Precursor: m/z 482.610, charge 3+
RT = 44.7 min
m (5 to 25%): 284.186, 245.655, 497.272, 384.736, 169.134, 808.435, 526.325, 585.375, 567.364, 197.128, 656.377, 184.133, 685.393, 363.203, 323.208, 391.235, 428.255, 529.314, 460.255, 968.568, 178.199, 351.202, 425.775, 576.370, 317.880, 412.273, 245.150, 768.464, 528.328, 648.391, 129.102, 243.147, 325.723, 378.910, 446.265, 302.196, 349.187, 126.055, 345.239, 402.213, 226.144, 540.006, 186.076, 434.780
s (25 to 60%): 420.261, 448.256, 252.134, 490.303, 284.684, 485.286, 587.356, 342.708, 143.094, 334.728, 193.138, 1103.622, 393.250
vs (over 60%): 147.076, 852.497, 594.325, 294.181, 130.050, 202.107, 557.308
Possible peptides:
* VPVPPPPPAPPGPVQ, 98%
Elemental formula: C70H108N16O17; Explained intensity: 54%; Bonds covered: 8 of 14; Species: Physcomitrium patens; Precursor neutral mass: 1444.808 Da; Stretches of unproven order: V1-P2, V3-P4, P7-A9, P11-G12, P13-V14
Identified fragments:
147.076 → y1
497.272 → y5
594.325 → y6
197.128 → b2
393.250 → b4
490.303 → b5
587.356 → b6
852.497 → b9
1103.622 → b12
130.050 → y1-NH3
169.134 → a2
252.134 → internal PPG
294.181 → internal PVP
349.187 → internal PPGP
351.202 → internal PGPV
363.203 → internal PPPA
391.235 → internal PVPP
448.256 → internal PPGPV
460.255 → internal PPPPA
557.308 → internal PPPPPA

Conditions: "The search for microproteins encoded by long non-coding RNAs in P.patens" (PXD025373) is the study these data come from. This sample is of Physcomitrium patens origin. Experimental condition: material: gametophore; extract: endogenous peptides. Enzyme: none (no digestion step). Fragmentation was carried out by HCD, with Q Exactive HF as the instrument.